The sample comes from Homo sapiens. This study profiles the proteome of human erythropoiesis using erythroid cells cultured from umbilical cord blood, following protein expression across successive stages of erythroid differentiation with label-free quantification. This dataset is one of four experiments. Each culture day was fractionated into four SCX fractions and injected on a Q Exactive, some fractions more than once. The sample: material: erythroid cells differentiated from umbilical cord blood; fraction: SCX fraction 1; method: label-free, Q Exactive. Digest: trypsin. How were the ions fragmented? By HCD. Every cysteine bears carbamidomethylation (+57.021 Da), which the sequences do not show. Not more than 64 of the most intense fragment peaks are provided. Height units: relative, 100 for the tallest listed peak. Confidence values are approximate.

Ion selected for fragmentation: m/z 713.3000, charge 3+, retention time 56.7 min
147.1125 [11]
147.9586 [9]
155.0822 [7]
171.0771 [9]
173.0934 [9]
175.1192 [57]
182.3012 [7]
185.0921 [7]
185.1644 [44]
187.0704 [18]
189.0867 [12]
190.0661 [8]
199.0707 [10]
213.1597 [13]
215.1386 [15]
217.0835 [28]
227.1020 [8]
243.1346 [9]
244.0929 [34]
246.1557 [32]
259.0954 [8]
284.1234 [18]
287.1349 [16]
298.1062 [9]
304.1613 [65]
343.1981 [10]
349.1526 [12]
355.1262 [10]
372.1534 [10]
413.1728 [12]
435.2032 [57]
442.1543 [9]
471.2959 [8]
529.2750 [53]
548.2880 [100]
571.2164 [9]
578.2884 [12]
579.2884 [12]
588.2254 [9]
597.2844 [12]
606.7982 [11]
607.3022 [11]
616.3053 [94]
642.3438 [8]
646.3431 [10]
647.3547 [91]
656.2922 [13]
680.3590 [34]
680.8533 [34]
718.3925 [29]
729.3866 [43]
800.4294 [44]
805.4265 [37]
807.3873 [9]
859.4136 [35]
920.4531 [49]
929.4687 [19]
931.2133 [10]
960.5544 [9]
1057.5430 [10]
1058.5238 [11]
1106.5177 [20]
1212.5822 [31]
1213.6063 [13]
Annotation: {"548.2880": "y4", "647.3547": "y5", "304.1613": "y2", "175.1192": "y1", "435.2032": "y3", "920.4531": "y8", "805.4265": "y7", "718.3925": "y6", "217.0835": "b2", "1106.5177": "y10", "287.1349": "y2-NH3", "189.0867": "a2", "199.0707": "b2-H2O", "372.1534": "internal QDQ", "588.2254": "b5", "442.1543": "b4-H2O"}
Ranked matches:
1. SEQDQAEN[+0.9840]EGEDSAVLMER, 0.80
2. SEQDQAENEGEDSAVLMER via the M+1 peak, 0.10
3. SEQDQ[+0.9840]AENEGEDSAVLMER, 0.05
Measured neutral mass: 2136.878 Da